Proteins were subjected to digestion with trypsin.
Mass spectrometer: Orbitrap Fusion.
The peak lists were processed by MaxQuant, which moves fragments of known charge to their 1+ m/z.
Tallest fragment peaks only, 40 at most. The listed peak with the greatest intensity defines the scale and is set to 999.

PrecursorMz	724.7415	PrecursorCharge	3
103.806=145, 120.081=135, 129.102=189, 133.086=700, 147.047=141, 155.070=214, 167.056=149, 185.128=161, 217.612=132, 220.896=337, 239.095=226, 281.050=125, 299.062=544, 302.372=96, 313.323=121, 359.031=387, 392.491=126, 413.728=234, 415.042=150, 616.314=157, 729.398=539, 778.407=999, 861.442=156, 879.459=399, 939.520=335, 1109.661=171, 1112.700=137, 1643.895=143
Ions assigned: 778.41 = y6; 879.46 = y7 +T; 616.31 = b5; 729.40 = b6 +L; 413.73 = b7^2+ +P; 939.52 = b8 +L; 861.44 = y7-18
Best match: KC(cam)DVILPLVAIATPIEYTR
Conf.: high
Share of listed intensity explained: 38%; Cleavages seen: 6 of 18; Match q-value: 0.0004; Precursor neutral mass: 2171.203 Da